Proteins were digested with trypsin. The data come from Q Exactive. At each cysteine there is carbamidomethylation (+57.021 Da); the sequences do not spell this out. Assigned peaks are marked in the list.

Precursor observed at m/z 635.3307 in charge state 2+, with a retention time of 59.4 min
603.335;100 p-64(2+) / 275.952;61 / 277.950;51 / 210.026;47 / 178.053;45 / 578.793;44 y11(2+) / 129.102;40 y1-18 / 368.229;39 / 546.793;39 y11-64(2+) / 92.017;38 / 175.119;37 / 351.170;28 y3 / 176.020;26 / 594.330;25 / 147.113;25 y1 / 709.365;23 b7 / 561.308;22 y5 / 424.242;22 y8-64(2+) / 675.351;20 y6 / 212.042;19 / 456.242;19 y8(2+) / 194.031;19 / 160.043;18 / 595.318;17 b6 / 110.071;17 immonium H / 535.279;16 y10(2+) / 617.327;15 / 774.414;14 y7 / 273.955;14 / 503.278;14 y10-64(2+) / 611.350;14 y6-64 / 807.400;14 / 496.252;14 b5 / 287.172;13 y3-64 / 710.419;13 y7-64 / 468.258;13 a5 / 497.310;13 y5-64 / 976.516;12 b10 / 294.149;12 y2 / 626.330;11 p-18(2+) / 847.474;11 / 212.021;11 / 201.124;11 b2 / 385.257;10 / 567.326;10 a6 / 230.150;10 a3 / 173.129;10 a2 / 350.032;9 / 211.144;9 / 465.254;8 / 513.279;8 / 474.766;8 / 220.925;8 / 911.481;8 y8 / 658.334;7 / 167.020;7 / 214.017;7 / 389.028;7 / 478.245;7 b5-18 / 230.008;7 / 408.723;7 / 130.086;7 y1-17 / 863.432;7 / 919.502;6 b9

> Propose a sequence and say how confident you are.
ISGTHVNPLGM[Oxidation]K
Probability: 0.90
Alternative assignments: none close

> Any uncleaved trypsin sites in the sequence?
None were missed.

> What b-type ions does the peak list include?
b2, b5, b6, b7, b9 and b10.

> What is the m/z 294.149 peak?
Assignment for m/z 294.149: y2, i.e. the last 2 residues (MK), charge 1+.

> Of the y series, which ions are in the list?
y1, y2, y3, y5, y6, y7, y8, y10 and y11.